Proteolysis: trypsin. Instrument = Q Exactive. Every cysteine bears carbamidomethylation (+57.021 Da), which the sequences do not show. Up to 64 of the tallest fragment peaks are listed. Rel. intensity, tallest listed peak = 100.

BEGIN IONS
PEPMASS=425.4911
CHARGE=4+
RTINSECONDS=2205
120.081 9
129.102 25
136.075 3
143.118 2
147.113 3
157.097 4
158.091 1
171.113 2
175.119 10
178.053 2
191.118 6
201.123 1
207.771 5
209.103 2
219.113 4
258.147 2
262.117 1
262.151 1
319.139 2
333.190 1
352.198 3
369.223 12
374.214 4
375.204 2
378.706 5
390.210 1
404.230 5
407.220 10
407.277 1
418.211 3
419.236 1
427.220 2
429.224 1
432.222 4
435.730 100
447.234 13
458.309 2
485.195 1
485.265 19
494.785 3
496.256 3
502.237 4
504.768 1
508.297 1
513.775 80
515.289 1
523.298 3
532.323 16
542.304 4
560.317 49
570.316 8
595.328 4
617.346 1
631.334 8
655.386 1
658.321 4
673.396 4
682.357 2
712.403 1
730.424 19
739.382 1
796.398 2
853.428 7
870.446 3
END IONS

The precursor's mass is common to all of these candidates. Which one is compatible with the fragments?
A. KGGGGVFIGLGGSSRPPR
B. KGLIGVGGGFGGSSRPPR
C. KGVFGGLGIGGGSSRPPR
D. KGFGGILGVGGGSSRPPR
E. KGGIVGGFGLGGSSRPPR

KGFGGILGVGGGSSRPPR, labeled D. b and y ions that find a matching peak: 4 for A, 4 for B, 7 for C, 15 for D and 4 for E.

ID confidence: 0.99
Peak assignments: 435.73 y9++ | 513.78 y11++ | 560.32 b6+ | 129.10 GV-CO internal | 730.42 b8+ | 485.27 y10++ | 532.32 a6+ | 447.23 b5+ | 369.22 y3+ | 407.22 y8++ | 175.12 y1+ | 120.08 imm. F | 570.32 y12++ | 853.43 y9-NH3+ | 378.71 y7++ | 673.40 b7+ | 157.10 GV internal | 595.33 y5-NH3+ | 542.30 b6-H2O+ | 870.45 y9+ | 352.20 y3-NH3+ | 796.40 y8-NH3+ | 143.12 GI-CO internal | 171.11 GI internal | 427.22 y9-NH3++ | 375.20 FGGI internal | 319.14 GFGG internal | 682.36 y6-NH3+ | 508.30 y4-NH3+ | 504.77 y11-H2O++ | 429.22 b5-H2O+ | 333.19 b3+ | 739.38 y7-NH3+ | 262.12 GFG internal | 712.40 b8-H2O+ | 158.09 y1-NH3+ | 390.21 b4+ | 419.24 a5+ | 655.39 b7-H2O+